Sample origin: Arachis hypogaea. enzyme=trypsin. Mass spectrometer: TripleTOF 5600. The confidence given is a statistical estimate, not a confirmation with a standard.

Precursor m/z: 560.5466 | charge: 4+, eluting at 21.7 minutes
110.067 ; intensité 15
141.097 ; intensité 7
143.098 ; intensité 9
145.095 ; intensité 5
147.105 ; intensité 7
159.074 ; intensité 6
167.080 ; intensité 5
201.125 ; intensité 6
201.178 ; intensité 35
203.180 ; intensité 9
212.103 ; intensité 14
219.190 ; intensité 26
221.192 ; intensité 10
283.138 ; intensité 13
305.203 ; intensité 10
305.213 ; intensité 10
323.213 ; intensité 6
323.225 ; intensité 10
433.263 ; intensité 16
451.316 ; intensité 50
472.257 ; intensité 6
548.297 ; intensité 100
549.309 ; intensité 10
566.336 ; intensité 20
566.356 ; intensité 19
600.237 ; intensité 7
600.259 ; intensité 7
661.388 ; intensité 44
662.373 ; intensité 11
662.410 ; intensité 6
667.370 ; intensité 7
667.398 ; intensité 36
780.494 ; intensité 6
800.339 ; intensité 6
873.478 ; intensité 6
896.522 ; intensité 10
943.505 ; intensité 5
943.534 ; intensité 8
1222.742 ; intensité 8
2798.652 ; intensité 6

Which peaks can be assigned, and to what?
451.316 y1 +K[+304.2054] | 566.336 y2 +D | 667.398 y3 +T | 433.263 b1 +[+304.2054]-Q | 548.297 b2 +D | 661.388 b3 +L | 943.505 b6 +PNA | 549.309 y2-NH3 | 212.103 int(PN) | 283.138 int(PNA) | 305.213 tag ion

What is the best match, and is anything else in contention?
[+304.2054]-QDLPNAMNAAEITDK[+304.2054]
Certainty: 0.99
Close rivals: -

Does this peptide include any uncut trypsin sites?
None present.

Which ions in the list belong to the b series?
b1, b2, b3 and b6.

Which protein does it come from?
ADP-ribosylation factor (Ahy_B09g096084, A0A444XI55), residues 150 to 164; the same sequence is also encoded elsewhere (other genes: 5).